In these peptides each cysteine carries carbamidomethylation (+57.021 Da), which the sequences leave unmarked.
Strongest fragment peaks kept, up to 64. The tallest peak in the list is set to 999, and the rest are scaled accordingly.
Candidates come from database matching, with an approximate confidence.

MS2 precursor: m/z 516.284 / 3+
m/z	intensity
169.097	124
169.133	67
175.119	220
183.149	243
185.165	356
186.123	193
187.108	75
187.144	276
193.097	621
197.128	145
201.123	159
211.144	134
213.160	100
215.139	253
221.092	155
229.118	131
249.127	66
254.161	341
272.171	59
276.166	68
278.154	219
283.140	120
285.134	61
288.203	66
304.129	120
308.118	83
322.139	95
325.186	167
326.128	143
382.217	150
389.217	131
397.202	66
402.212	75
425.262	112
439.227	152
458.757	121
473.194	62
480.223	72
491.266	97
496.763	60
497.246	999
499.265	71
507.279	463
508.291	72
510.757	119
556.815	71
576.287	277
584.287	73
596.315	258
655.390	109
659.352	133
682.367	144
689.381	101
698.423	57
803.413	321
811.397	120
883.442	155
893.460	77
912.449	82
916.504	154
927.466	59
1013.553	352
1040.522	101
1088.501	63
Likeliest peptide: GYTLVPLNLHYTR, high, 99%
Modifications: none
Explained intensity: 33%
Bonds covered: 10 of 12
Fragment matches:
175.119,y1
193.097,a2
221.092,b2
276.166,y2
304.129,b3-H2O
322.139,b3
325.186,internal-PLN
402.212,y6++
439.227,y3
458.757,y7++
507.279,y8++
556.815,y9++
576.287,y4
803.413,y6
916.504,y7
1013.553,y8
Looks chimeric with: RPQDVVGMHFFSPANVMK, 4+, precursor 515.76. Ions: b2 254.161, y2 278.154, b3 382.217, y4 491.266, b4 497.246, b5 596.315, y6 659.352, b8 883.442, y8 893.460, y9 1040.522

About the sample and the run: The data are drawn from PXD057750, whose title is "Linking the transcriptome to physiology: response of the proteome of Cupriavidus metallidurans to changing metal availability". This sample is of Cupriavidus metallidurans CH34 origin. Recorded for this sample: medium: Tris-buffered mineral salt medium with sodium gluconate. The protein sample was treated with trypsin for digestion. Spectra were recorded on Orbitrap Exploris 480 using HCD fragmentation.